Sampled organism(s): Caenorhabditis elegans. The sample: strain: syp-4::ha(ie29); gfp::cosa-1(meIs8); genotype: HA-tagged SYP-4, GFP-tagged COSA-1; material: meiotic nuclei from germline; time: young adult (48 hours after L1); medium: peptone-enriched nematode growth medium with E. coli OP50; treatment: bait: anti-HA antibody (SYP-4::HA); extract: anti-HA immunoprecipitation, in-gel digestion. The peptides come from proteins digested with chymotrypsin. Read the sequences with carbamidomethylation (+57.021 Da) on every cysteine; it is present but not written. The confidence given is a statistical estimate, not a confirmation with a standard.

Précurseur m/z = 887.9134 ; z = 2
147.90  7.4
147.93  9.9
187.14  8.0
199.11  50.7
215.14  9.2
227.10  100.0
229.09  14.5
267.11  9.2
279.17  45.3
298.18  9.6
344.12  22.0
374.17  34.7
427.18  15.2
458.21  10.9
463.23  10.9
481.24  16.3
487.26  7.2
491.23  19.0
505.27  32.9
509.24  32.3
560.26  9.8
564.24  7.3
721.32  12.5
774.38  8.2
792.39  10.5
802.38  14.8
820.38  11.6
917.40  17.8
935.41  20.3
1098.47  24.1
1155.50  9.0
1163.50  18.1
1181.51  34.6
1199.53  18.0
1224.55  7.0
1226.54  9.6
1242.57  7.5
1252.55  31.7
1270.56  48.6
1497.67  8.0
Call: ELEHPDVDYTAPEFL
Estimated confidence: almost certain, 99%
Molecular formula: C81H115N17O28
Theoretical neutral mass: 1773.8097 Da
Intensity explained: 79%
Cleavages seen: 8 of 14
Protein: Translation initiation factor eIF2B subunit alpha (ZK1098.4, P34604)
Species: Caenorhabditis elegans
Neutral mass: 1773.812 Da
Assignments: 199.11 internal-PE-CO; 215.14 a_2; 227.10 internal-PE; 267.11 internal-EH; 279.17 y_2; 374.17 internal-PEF; 427.18 internal-PDVD; 481.24 a_4; 487.26 y_4-H2O; 491.23 b_4-H2O; 505.27 y_4; 509.24 b_4; 721.32 b_6; 792.39 a_7; 802.38 b_7-H2O; 820.38 b_7; 917.40 b_8-H2O; 935.41 b_8; 1098.47 b_9; 1181.51 b_10-H2O; 1199.53 b_10; 1242.57 a_11; 1252.55 b_11-H2O; 1270.56 b_11